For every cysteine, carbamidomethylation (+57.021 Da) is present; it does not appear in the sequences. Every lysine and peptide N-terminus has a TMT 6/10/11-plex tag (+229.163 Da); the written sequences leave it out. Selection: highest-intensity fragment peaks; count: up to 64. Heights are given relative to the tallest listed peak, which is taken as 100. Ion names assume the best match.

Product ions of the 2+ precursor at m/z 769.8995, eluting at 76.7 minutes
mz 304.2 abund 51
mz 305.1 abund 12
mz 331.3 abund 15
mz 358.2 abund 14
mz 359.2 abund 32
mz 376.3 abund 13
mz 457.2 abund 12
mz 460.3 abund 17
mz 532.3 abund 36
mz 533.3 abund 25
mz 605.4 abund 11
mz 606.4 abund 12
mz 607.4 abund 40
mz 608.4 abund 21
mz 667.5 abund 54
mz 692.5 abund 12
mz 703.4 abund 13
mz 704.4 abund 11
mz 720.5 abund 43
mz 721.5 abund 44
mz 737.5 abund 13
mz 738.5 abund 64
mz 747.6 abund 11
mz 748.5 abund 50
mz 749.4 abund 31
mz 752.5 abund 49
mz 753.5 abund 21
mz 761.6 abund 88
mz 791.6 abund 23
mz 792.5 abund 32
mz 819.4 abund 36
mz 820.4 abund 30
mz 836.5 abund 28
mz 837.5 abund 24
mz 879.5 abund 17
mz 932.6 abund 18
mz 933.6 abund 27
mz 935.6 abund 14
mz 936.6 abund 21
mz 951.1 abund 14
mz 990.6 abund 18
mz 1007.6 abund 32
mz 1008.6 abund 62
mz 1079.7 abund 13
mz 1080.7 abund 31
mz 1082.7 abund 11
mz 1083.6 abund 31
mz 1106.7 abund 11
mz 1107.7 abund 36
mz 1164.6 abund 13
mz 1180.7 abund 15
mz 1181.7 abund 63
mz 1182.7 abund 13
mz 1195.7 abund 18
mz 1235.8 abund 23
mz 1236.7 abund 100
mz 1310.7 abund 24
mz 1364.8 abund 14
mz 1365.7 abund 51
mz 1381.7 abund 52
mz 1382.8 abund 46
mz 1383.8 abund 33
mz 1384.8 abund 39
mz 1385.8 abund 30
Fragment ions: y2 +ER (304.2); y4 +VE (532.3); y6 +SE (748.5); y7 +A (819.4); y8 +I (932.6); y9 +F (1079.7); y10 +T (1180.7); b1 +E (359.2); b2 +T (460.3); b3 +F (607.4); b4 +I (720.5); b5 +A (791.6); b7 +SE (1007.6); b8 +V (1106.7); b9 +E (1235.8); b10 +E (1364.8); b4-NH3 (703.4); a1 (331.3); a4 (692.5); b3 iso1 (608.4); y6 iso1 (749.4)
Candidates, best first:
#1 ETFIASEVEER: 99%
Monoisotopic mass: 1537.7827 Da
Precursor error: +1.1 ppm
Matched intensity: 29%
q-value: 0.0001
Protein match: Lysine-specific demethylase 6B (KDM6B, O15054)
Protein's organism: Homo sapiens
Order not fixed by the main ion series: S6-E7

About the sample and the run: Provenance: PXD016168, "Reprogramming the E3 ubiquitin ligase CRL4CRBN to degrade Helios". Derived from Homo sapiens. The sample: run type: fraction series; strain: Jurkat; material: cells; health: T-cell acute lymphoblastic leukemia cell line; time: 4 hours; tmt channels: vehicle (DMSO) x3, ALV1 1 µM, ALV2 1 µM; fraction: 14. Digestion was done with trypsin. The measurements used Orbitrap Fusion Lumos as the mass spectrometer and CID for fragmentation. Fragment tolerance: 0.5 m/z.